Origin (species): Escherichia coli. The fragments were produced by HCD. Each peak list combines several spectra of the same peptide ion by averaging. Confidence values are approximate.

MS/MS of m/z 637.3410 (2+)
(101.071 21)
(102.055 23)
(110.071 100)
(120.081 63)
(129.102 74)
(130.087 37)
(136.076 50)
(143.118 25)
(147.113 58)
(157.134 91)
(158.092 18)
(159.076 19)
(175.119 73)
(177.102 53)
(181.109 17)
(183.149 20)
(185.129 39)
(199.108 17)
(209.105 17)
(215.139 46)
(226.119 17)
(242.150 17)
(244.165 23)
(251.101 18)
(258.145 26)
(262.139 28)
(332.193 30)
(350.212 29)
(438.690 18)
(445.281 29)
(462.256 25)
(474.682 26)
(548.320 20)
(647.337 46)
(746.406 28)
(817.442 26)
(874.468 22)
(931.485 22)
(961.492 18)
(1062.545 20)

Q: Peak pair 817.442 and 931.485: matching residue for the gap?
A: Gap: 114.043 | Match: asparagine (N) | Residue mass: 114.043

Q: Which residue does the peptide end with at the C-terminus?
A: Residue: lysine (K).

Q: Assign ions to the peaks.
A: 147.113 is y1; 332.193 is y3; 445.281 is y4; 647.337 is y6; 746.406 is y7; 817.442 is y8; 931.485 is y9; 185.129 is b2; 242.150 is b3; 129.102 is y1-H2O; 130.087 is y1-NH3; 258.145 is y2-NH3; 157.134 is a2; 101.071 is imm. Q

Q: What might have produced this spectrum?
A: ALGTNAVSDLGQK
ID confidence: 0.99

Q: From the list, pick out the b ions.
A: b2 and b3.